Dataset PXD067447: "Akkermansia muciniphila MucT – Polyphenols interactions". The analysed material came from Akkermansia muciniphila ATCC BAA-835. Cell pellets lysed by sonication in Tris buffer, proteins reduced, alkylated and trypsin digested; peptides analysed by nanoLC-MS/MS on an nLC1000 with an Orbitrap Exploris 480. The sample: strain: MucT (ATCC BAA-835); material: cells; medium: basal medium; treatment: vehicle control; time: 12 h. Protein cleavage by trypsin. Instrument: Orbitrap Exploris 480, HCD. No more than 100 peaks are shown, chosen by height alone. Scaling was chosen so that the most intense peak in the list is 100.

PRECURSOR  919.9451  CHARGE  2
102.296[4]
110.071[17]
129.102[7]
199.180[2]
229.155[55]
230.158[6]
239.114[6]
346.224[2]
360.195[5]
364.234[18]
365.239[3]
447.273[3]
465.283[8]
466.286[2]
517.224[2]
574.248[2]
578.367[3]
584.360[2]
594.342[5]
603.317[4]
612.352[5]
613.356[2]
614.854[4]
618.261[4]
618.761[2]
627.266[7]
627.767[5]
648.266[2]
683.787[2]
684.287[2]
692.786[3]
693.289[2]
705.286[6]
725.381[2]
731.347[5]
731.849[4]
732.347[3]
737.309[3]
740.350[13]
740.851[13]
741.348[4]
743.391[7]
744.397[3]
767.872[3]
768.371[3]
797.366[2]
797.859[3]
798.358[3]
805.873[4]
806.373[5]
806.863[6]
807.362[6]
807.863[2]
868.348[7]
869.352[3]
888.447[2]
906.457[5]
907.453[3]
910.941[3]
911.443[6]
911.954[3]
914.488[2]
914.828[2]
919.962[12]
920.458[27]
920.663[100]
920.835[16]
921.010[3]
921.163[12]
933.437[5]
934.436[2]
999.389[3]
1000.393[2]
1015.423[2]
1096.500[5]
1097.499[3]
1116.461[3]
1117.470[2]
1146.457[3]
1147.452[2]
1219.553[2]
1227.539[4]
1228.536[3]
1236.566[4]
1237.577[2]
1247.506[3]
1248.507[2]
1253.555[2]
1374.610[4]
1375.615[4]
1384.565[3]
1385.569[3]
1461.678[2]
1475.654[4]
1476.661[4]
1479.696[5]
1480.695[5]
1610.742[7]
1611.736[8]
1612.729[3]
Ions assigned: 229.155 y2, 364.234 b3, 110.071 immonium H, 740.851 b13(2+) 13C, 740.350 b13(2+), 1611.736 b14 13C, 465.283 b4, 1610.742 b14, 743.391 b6, 239.114 int HT, 230.158 y2 13C, 806.863 y14(2+), 807.362 y14(2+) 13C, 911.443 prec-H2O(2+) 13C, 612.352 b5, 1096.500 y10, 1479.696 b13, 906.457 b7, 594.342 b5-H2O, 933.437 y9, 360.195 y3, 806.373 b14(2+) 13C, 1480.695 b13 13C, 731.347 b13-H2O(2+), 731.849 b13-H2O(2+) 13C, 741.348 b13(2+) 13C2, 603.317 y5, 1476.661 y13 13C, 1227.539 y11, 1475.654 y13, 805.873 b14(2+), 1374.610 y12, 1375.615 y12 13C, 1236.566 b11, 797.859 y14-H2O(2+), 1612.729 b14 13C2, 1097.499 y10 13C, 365.239 b3 13C, 798.358 y14-H2O(2+) 13C, 1228.536 y11 13C, 910.941 prec-H2O(2+), 447.273 b4-H2O, 732.347 b13-H2O(2+) 13C2, 744.397 b6 13C, 907.453 b7 13C, 199.180 a2, 934.436 y9 13C, 807.863 y14(2+) 13C2, 888.447 b7-H2O, 1461.678 b13-H2O, 346.224 b3-H2O, 517.224 int HTFM, 466.286 b4 13C, 584.360 a5, 725.381 b6-H2O, 613.356 b5 13C, 1237.577 b11 13C
Ranked matches:
1) LLHTFMYGGSEKDMPI: secure
Precursor error: +0.7 ppm
Protein match: Uncharacterized protein (Amuc_2133, B2UPR4)
Location: 300-315
Measured neutral mass: 1837.876 Da